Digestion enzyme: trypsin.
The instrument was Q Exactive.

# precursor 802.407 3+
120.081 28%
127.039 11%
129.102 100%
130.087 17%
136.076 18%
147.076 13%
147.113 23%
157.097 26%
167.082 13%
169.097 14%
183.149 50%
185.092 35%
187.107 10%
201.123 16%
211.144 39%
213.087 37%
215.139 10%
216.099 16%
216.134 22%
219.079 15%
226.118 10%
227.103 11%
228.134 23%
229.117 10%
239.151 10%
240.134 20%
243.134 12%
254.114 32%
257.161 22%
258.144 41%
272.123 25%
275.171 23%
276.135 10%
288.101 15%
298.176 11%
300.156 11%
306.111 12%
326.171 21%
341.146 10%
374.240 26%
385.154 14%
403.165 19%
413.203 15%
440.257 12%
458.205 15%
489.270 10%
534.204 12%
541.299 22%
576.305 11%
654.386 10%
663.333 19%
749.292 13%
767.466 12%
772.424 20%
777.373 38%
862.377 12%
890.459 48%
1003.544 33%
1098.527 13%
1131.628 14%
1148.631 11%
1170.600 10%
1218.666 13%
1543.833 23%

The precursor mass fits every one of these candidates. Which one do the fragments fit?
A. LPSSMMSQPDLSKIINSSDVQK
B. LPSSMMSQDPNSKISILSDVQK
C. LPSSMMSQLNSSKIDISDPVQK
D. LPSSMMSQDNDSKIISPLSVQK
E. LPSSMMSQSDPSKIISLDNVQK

A - LPSSMMSQPDLSKIINSSDVQK.

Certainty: very strong, 99%
Fragment ions: y_1 = 147.11 | y_2 = 275.17 | y_3 = 374.24 | y_4 = 489.27 | y_5 = 576.31 | y_6 = 663.33 | y_7 = 777.37 | y_8 = 890.46 | y_9 = 1003.54 | y_10 = 1131.63 | y_11 = 1218.67 | y_14 = 1543.83 | y_14^2+ = 772.42 | b_2 = 211.14 | b_3 = 298.18 | b_8 = 862.38 | y_1-H2O = 129.10 | y_1-NH3 = 130.09 | y_2-H2O = 257.16 | y_2-NH3 = 258.14 | a_2 = 183.15 | PSS-H2O internal = 254.11 | PSS internal = 272.12 | SSM-H2O internal = 288.10 | SSM internal = 306.11 | PDL internal = 326.17 | QPD internal = 341.15 | PSSM internal = 403.17 | PDLS internal = 413.20 | PSSMM internal = 534.20 | PDLSK internal = 541.30 | PDLSKI internal = 654.39